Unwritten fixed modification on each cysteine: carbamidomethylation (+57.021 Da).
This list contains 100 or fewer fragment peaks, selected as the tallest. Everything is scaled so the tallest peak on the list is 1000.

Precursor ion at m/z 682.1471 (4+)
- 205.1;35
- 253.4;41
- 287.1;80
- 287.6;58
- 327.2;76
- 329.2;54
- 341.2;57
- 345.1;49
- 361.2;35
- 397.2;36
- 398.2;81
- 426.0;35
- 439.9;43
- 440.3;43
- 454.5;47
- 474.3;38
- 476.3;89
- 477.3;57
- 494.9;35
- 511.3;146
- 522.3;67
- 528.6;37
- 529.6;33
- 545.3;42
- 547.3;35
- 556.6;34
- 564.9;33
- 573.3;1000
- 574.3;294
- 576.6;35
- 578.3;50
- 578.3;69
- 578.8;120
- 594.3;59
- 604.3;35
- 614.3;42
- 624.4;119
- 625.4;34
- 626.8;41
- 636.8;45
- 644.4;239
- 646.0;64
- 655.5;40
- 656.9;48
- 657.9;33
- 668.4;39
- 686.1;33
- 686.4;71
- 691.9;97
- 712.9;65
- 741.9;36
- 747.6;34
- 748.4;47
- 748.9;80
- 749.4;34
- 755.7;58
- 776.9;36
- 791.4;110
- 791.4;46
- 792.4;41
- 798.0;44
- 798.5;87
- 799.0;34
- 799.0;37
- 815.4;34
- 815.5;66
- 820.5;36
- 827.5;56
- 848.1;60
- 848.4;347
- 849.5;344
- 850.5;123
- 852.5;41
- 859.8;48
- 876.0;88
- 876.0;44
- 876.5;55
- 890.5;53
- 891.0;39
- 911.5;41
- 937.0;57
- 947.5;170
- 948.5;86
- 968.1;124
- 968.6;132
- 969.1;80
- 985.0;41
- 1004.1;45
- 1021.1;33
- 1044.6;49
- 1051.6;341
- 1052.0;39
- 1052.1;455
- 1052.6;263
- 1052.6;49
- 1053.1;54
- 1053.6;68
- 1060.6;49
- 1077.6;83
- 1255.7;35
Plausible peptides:
#1 LAVNLIPFPRLHFFLVGFAPLTSR [0.99]
Chemical formula: C134H205N33O28 | Precursor error: -1.4 ppm | Backbone bonds with an ion: 11 of 23
Interpreted peaks: 476.3 (y4+); 573.3 (y5+); 287.1 (y5++); 644.4 (y6+); 791.4 (y7+); 848.4 (y8+); 947.5 (y9+); 1060.6 (y10+); 1052.1 (y18++); 398.2 (b4+); 511.3 (b5+); 624.4 (b6+); 686.4 (b12++); 968.6 (b17++); 1077.6 (b19++); 574.3 (y5+ isotope); 625.4 (b6+ isotope)

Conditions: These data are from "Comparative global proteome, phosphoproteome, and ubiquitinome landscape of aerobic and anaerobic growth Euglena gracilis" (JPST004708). Source species: Euglena gracilis. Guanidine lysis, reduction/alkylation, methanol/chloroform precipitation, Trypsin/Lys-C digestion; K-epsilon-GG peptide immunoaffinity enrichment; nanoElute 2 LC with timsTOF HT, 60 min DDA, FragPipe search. Sample conditions: strain: NIES-48; material: cells; treatment: anaerobic (sealed, dark, no shaking, 2 days); medium: nitrogen-free modified Cramer-Myers medium pH 3.5; extract: K-epsilon-GG ubiquitin remnant peptide enrichment; method: timsTOF HT, 60 min gradient, DDA. Digestion of the proteins employed trypsin. Low-resolution MS/MS; allow 0.5 m/z on fragment masses.